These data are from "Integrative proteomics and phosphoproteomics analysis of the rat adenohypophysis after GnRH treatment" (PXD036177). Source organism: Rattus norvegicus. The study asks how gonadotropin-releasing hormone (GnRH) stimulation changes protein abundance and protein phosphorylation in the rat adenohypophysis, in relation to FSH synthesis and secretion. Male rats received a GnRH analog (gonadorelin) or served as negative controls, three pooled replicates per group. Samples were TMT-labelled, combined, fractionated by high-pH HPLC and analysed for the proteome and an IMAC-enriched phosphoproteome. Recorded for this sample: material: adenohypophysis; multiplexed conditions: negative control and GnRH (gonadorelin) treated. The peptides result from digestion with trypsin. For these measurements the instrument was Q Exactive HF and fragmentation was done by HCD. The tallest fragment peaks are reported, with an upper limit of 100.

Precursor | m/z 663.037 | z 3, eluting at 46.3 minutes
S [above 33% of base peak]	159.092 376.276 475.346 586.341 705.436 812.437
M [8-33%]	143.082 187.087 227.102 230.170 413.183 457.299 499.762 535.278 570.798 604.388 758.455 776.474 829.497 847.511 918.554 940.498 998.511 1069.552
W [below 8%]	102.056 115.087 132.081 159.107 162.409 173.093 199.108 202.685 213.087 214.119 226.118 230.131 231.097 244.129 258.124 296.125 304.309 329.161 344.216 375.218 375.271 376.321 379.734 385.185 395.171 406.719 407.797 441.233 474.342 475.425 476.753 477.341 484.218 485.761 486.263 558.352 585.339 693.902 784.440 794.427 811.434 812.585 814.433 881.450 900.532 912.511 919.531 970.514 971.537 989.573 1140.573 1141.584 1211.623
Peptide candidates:
  (tmt)-NLEPEWAAAATEVK(tmt) (very strong)
Elemental formula: C84[13C]8H145N19[15N]2O27
Bonds covered: 12 of 13
Protein's organism: Rattus norvegicus
Fragment assignments: 102.06: immonium E; 115.09: internal AA-28; 143.08: internal AA; 159.09: immonium W; 173.09: internal AT; 199.11: internal EP-28; 213.09: internal TE-18; 214.12: internal AAA; 226.12: internal AAT-18; 227.10: internal EP; 230.13: internal WA-28; 230.17: cleaved tag; 231.10: internal TE; 244.13: internal AAT; 258.12: internal WA; 329.16: internal WAA; 344.22: b1; 376.28: y1; 379.73: y5-18(2+); 395.17: internal PEW-18; 413.18: internal PEW; 457.30: b2; 475.35: y2; 484.22: internal PEWA; 586.34: b3; 604.39: y3; 705.44: y4; 758.46: y5-18; 776.47: y5; 784.44: a5; 794.43: b5-18; 812.44: b5; 829.50: y6-18; 847.51: y6; 900.53: y7-18; 918.55: y7; 998.51: b6; 1069.55: b7; 1211.62: b9